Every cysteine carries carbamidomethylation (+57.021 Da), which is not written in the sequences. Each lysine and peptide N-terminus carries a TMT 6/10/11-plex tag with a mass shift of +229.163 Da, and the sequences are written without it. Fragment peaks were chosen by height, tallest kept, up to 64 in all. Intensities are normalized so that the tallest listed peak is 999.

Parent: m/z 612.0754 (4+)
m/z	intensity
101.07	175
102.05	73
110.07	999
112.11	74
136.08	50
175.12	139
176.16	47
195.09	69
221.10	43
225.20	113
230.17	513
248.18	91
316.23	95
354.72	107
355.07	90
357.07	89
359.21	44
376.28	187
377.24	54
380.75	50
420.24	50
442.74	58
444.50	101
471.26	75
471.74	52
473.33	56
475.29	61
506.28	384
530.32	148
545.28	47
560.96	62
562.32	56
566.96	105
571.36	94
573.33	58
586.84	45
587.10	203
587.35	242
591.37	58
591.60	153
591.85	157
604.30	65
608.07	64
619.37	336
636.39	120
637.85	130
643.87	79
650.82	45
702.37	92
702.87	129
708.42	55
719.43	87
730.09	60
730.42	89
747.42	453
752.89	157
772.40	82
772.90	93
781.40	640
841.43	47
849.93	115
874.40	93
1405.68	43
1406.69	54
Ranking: {"FELQHGTEEQQEEVRK": "very high"}
PTMs: only the fixed ones
Chemical formula: C100[13C]8H171N27[15N]2O35
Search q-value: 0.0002
Observed mass: 2444.272 Da
Order taken from the database: Q10-E12, V14-R15
Fragment matches: 101.07 = immonium Q; 102.05 = immonium E; 110.07 = immonium H; 195.09 = int(HG); 230.17 = intact tag; 316.23 = y3^2; 376.28 = y1; 377.24 = b1; 380.75 = y4^2; 442.74 = b5^2; 471.26 = b6^2; 506.28 = b2; 566.96 = y12^3; 573.33 = y7^2; 591.37 = a3; 619.37 = b3; 637.85 = y8^2; 650.82 = b9^2; 702.37 = y9^2; 702.87 = y9^2 iso1; 719.43 = a4; 747.42 = b4; 752.89 = y10^2; 772.40 = y11-18^2; 772.90 = y11-18^2 iso1; 781.40 = y11^2; 849.93 = y12^2

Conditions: The sample analysed here came from Rattus norvegicus. Experimental condition: strain: INS-1E; material: cell lysate; medium: Krebs-Ringer bicarbonate HEPES buffer; extract: TiO2 phosphopeptide-enriched; multiplexed conditions: high glucose 16.7 mM and low glucose 2.5 mM at 5, 30 and 60 min. Proteolytic enzyme: trypsin. Acquired on LTQ Orbitrap Elite.